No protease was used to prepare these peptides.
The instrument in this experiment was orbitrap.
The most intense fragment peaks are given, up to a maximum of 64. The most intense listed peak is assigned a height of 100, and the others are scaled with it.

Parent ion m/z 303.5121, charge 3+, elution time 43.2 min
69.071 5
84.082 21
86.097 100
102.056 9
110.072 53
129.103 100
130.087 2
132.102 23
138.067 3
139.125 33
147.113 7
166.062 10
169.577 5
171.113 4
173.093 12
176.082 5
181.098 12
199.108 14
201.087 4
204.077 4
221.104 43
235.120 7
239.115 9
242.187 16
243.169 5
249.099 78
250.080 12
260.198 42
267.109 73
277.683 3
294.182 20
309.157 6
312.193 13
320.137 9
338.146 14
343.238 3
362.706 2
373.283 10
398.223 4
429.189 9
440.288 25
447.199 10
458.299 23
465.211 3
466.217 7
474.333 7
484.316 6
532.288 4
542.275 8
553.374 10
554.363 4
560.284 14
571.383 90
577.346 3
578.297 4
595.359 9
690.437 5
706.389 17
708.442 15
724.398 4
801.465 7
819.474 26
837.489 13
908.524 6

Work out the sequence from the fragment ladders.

With a charge of 3+, the precursor at m/z 303.5121 amounts to 907.514 Da as a neutral molecule.

y series from the C-terminal end, starting value H2O + H+ (19.018):
y1 132.102: +113.084 = L/I
y2 260.198: +128.096 = K
y3 373.283: +113.085 = L/I
y4 474.333: +101.050 = T
y5 571.383: +97.050 = P
y6 708.442: +137.059 = H
y7 837.489: +129.047 = E
Intact peptide (MH+) less the final y ion: 71.03 = A

b-ion series, N-terminus onward, starting at 1.007 (a proton):
b2 201.087: +200.080 = tentatively A + E, or C + P, order unknown
b3 338.146: +137.059 = H

For the matched peptide, AEHPTIKI, the calculated mass is 907.513 Da. The steps do not tell L from I, so the letters chosen there are not shown by the ladders.

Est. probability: 0.99
Fragment assignments:
immonium L/I: 86.097
y5: 571.383
immonium H: 110.072
y2: 260.198
y7-H2O: 819.474
internal PTIK: 440.288
y1: 132.102
immonium K-NH3: 84.082
internal PTI-H2O: 294.182
y2-H2O: 242.187
y6: 708.442
b3: 338.146
internal PTI: 312.193
y7: 837.489
a2: 173.093
y5-H2O: 553.374
y3: 373.283
b3-H2O: 320.137
immonium E: 102.056
y4: 474.333
precursor: 908.524
b3(2+): 169.577
y2-NH3: 243.169
y6-H2O: 690.437
b2: 201.087
y5-NH3: 554.363
internal EHPT: 465.211
y5-NH3(2+): 277.683
internal TIK: 343.238